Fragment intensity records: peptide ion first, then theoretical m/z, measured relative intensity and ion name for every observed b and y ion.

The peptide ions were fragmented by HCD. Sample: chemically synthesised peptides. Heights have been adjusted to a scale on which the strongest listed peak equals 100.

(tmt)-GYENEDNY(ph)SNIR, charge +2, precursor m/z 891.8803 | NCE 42
175.119 100 y1
287.192 58 b1
288.203 30 y2
402.246 14 y3
450.255 47 b2
489.278 18 y4
579.298 53 b3
693.341 38 b4
732.308 8 y5
822.383 27 b5
846.351 54 y6
937.410 53 b6
961.378 9 y7
1051.453 30 b7
1090.420 5 y8
1204.463 4 y9
1495.558 4 b10
1496.569 3 y11
1608.642 6 b11

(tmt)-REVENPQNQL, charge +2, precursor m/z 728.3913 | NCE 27
260.160 5 y2
374.203 8 y3
386.271 3 b1
429.238 3 b5^2
477.764 5 b6^2
515.314 5 b2
541.793 17 b7^2
598.815 31 b8^2
599.315 49 y5
614.382 4 b3
662.844 100 b9^2
713.358 11 y6
743.425 19 b4
842.400 2 y7
857.468 33 b5
1082.579 14 b7
1196.622 9 b8

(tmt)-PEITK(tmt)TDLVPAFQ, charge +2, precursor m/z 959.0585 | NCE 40
147.076 12 y1
294.145 14 y2
456.266 11 b2
462.235 6 y4
564.855 2 b6^2
569.350 7 b3
622.369 100 b7^2
670.397 4 b4
678.911 19 b8^2
728.445 9 b9^2
776.971 2 b10^2
1027.655 1 b5
1128.703 1 b6
1243.730 16 b7
1356.814 3 b8
1455.882 1 b9

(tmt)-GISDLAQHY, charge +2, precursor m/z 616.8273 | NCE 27
182.081 1 y1
319.140 39 y2
400.276 2 b2
447.199 3 y3
518.236 2 y4
526.290 36 b8^2
602.335 25 b4
631.320 9 y5
715.419 18 b5
786.456 30 b6
833.379 1 y7
914.514 100 b7

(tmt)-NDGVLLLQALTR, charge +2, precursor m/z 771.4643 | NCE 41
175.119 56 y1
276.167 10 y2
344.213 24 b1
389.251 8 y3
459.240 62 b2
460.288 8 y4
516.262 36 b3
588.346 19 y5
615.330 70 b4
701.430 16 y6
728.414 100 b5
814.515 16 y7
841.498 72 b6
927.599 16 y8
954.582 25 b7
1026.667 4 y9
1082.641 9 b8
1083.688 65 y10
1153.678 5 b9
1198.715 11 y11

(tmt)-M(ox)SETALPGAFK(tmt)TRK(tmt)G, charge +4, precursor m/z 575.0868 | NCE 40
377.206 4 b1
433.297 3 y2
464.238 3 b2
473.966 56 y9^3
511.661 6 y10^3
535.340 2 y11^3
569.022 2 y12^3
593.280 6 b3
597.890 3 y6^2
612.037 4 y13^3
641.047 2 y14^3
661.919 14 y8^2
690.446 2 y4
694.328 12 b4
710.445 100 y9^2
765.365 17 b5
766.987 5 y10^2
802.506 3 y11^2
853.030 2 y12^2
878.449 2 b6
961.067 2 y14^2

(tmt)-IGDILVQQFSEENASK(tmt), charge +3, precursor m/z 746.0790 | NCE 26
376.276 64 y1
463.308 78 y2
534.345 33 y3
628.387 22 b4
648.388 47 y4
741.471 60 b5
777.430 26 y5
840.539 100 b6
906.473 16 y6
968.598 30 b7
993.505 33 y7
1096.656 25 b8
1140.573 10 y8
1243.725 18 b9
1330.757 10 b10

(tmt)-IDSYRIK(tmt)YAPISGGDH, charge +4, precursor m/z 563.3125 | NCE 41
156.077 100 y1
271.104 9 y2
328.125 4 y3
343.254 23 b1
385.147 5 y4
432.742 4 b5^2
445.611 2 b7^3
458.281 19 b2
472.179 12 y5
499.966 3 b8^3
523.645 9 b9^3
545.313 7 b3
555.996 7 b10^3
585.263 2 y6
593.690 4 b11^3
598.323 1 y14^3
622.701 3 b12^3
641.708 3 b13^3
660.715 2 b14^3
682.315 4 y7
699.058 12 b15^3
708.377 4 b4
749.445 2 b8^2
784.964 3 b9^2

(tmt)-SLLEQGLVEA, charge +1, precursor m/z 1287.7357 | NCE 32
317.202 27 b1
430.286 59 b2
543.370 62 b3
616.330 1 y6
672.413 94 b4
800.472 64 b5
857.493 93 b6
970.577 100 b7
1069.646 59 b8
1198.688 35 b9

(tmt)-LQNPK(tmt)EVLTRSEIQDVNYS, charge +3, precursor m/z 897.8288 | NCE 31
269.113 55 y2
343.254 25 b1
383.156 15 y3
471.313 15 b2
520.337 15 b5^2
584.858 30 b6^2
585.356 40 b3
634.392 30 b7^2
690.934 20 b8^2
741.458 10 b9^2
819.509 10 b10^2
927.546 30 b12^2
984.088 20 b13^2
1048.117 30 b14^2
1054.065 10 y16^2
1105.631 100 b15^2
1111.087 10 y17^2
1155.165 40 b16^2
1175.116 5 y18^2
1212.187 90 b17^2